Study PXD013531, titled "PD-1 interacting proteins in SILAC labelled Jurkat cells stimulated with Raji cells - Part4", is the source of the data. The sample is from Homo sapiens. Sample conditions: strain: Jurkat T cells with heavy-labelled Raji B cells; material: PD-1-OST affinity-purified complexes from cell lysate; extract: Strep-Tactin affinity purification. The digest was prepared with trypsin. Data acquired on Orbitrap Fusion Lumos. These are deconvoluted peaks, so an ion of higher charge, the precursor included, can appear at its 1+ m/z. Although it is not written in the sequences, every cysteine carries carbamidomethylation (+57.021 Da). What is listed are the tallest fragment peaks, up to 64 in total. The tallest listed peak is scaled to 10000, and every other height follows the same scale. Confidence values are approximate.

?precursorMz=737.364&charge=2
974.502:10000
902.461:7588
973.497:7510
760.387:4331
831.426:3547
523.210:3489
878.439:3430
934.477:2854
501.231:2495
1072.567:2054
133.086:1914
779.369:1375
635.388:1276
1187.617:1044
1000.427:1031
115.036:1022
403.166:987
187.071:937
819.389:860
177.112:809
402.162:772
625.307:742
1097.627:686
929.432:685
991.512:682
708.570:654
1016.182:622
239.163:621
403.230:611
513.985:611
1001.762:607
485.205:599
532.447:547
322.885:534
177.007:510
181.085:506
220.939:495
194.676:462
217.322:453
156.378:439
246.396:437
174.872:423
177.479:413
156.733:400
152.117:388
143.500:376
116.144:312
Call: DATNVAAAFEEAVR(+10) (probable, 90%)
Calculated mass: 1472.7135 Da | Explained intensity: 40% | Bond coverage: 6 of 13 | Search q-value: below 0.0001 | Protein's organism: Homo sapiens | Neutral mass: 1472.713 Da
Explained peaks: b2+ (187.07); b4+ (402.16); b5+ (501.23); y6+ (760.39); y7+ (831.43); y8+ (902.46); y9+ (973.50); y10+ (1072.57)